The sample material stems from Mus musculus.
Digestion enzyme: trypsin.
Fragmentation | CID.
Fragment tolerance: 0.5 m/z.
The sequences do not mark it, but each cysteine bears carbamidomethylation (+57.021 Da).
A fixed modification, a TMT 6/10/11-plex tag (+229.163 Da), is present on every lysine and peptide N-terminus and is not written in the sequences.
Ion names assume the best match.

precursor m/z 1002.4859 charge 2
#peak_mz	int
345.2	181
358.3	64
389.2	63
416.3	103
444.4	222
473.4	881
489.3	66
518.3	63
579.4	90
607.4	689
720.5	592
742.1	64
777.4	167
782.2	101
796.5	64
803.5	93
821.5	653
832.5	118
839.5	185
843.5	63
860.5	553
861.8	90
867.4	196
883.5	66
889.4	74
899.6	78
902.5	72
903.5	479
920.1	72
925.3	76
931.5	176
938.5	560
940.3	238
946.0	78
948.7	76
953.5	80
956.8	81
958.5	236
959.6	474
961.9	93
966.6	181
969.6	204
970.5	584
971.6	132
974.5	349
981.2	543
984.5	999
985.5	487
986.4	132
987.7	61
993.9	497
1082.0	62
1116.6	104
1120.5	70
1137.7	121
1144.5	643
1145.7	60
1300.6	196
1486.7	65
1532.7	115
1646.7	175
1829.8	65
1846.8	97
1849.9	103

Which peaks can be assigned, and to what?
518.3: b2 | 839.5: a4 | 843.5: y7-NH3 | 860.5: y7 | 867.4: b4 | 953.5: a5 | 993.9: precursor-H2O^2 | 1120.5: y9-NH3 | 1137.7: y9 | 1144.5: b6 | 1145.7: b6 iso1 | 1300.6: y10 | 1486.7: y11 | 1532.7: b9 | 1646.7: y12 | 1829.8: b12

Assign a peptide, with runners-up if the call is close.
{"QCWYNYPYQPLSR": "99%"}

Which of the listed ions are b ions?
b2, b4, b6, b9 and b12.

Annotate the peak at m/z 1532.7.
Peak at m/z 1532.7, assigned b9: the first 9 residues (QCWYNYPYQ), charge 1+.

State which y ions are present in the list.
y7, y9, y10, y11 and y12.

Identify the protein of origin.
Ceramide synthase 5 (Cers5, Q9D6K9), residues 173 to 185.